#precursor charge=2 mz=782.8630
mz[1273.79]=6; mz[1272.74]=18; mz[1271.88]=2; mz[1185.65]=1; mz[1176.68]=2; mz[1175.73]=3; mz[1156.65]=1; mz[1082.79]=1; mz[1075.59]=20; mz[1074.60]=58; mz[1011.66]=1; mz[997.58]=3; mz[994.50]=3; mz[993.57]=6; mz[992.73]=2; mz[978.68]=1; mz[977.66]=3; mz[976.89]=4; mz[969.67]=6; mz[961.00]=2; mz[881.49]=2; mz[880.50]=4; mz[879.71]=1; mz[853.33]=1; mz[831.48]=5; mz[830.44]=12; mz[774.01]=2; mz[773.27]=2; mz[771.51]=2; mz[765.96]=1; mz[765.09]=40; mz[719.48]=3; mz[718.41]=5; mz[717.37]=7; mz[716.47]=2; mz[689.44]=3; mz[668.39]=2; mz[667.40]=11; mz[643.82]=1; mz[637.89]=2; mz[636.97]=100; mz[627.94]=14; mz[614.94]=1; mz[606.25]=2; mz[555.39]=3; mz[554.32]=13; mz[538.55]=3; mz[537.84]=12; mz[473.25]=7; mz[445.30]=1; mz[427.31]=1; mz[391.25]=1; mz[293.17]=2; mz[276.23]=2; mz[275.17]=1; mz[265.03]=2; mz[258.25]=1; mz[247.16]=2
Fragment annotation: [(276.23, "y(2)"), (391.25, "y(3)"), (554.32, "y(4)"), (667.40, "y(5)"), (830.44, "y(6)"), (1074.60, "y(8)"), (537.84, "y(8)^2+"), (1175.73, "y(9)"), (1272.74, "y(10)"), (636.97, "y(10)^2+"), (627.94, "y(10)-H2O^2+"), (473.25, "b(4)-H2O"), (717.37, "b(6)-H2O"), (880.50, "b(7)-H2O"), (993.57, "b(8)-H2O"), (774.01, "precursor-H2O^2+"), (555.39, "y(4) isotope"), (668.39, "y(5) isotope"), (831.48, "y(6) isotope"), (881.49, "b(7)-H2O isotope"), (994.50, "b(8)-H2O isotope"), (1075.59, "y(8) isotope"), (1176.68, "y(9) isotope"), (1273.79, "y(10) isotope")]
Top candidate: EYPTPFYIYDEK - 0.99
Mods: none; Formula: C76H101N13O23; Calculated monoisotopic mass: 1563.7133 Da; Matched intensity: 75%; Organism: Butyrivibrio fibrisolvens; Measured neutral mass: 1563.711 Da; Order not fixed by the main ion series: E1-Y2, P5-F6, E11-K12

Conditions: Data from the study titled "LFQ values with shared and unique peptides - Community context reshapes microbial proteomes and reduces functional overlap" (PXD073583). Conditions of this sample: medium: YCFA medium. Digestion was done with trypsin. The fragmentation method was CID. The fragment scans are low resolution (about ±0.5 m/z).